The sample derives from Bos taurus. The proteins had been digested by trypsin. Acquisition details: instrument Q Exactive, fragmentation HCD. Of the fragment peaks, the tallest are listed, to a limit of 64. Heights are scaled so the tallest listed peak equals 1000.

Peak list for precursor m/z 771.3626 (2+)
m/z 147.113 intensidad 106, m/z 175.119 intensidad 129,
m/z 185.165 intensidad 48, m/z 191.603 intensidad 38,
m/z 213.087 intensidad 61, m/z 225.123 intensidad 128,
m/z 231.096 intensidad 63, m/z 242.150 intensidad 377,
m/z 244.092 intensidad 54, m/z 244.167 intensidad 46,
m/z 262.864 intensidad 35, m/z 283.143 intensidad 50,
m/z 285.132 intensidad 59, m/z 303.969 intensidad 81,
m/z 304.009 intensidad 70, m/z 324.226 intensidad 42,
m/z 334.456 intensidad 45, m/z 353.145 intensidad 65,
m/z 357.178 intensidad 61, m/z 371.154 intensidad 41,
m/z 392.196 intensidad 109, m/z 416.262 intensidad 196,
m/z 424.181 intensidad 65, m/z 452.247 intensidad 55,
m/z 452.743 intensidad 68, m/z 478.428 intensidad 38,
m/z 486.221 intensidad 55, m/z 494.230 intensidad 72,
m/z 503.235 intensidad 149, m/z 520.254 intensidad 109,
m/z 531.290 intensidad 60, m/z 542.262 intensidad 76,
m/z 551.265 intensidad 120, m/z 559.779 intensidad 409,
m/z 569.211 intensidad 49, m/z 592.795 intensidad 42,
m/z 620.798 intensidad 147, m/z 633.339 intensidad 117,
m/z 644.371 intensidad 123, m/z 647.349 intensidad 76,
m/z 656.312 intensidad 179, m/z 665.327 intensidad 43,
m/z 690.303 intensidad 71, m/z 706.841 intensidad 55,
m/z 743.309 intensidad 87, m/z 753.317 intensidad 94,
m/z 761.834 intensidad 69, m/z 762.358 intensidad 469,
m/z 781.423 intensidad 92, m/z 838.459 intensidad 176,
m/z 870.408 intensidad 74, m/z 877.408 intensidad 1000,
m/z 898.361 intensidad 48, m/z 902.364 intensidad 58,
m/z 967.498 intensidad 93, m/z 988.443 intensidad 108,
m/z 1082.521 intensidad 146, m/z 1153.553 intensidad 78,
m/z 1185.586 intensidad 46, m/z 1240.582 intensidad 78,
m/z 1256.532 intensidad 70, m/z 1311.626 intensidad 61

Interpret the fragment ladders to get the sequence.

The precursor ion (m/z 771.3626, charge 2+) has a neutral mass of 1540.711 Da.

y-ion series, C-terminus onward, starting at 19.018 (water plus a proton):
y1 175.119: +156.101 = R
y ion 416.262: +241.143 = a gap consistent with L/I + Q
y ion 531.290: +115.028 = D
y ion 644.371: +113.081 = L/I
y ion 781.423: +137.052 = H
y ion 838.459: +57.036 = G
y ion 967.498: +129.039 = E
y ion 1082.521: +115.023 = D
y ion 1153.553: +71.032 = A
y ion 1240.582: +87.029 = S
y ion 1311.626: +71.044 = A
Taking the last y ion from MH+ leaves 230.09 = a gap consistent with E + T, or M + V

b series (read from the N-terminus; start 1.007, a proton):
b2 231.096: +230.089 = a gap consistent with E + T
b ion 898.361: +667.265 = a gap of unknown composition

Sequence with mass gaps: <gap 230.089>ASADEGHLD<gap 241.143>R. L = Leu or Ile.

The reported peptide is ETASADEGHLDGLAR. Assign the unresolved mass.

Gap 230.089 -> ET (230.090)
Gap 241.143 -> GLA (241.143)
Calculated mass 1540.712 Da; observed 1540.711 Da.

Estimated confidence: near certain
Fragment annotation: {"762.358": "precursor-H2O²⁺", "242.150": "int. GLA", "416.262": "y(4)", "656.312": "y(13)²⁺", "838.459": "y(8)", "620.798": "y(12)²⁺", "1082.521": "y(10)", "175.119": "y(1)", "644.371": "y(6)", "967.498": "y(9)", "781.423": "y(7)", "1240.582": "y(12)", "1153.553": "y(11)", "231.096": "b(2)", "213.087": "b(2)-H2O", "357.178": "int. DGLA", "1311.626": "y(13)", "531.290": "y(5)", "706.841": "y(14)²⁺", "898.361": "b(9)", "371.154": "b(4)-H2O"}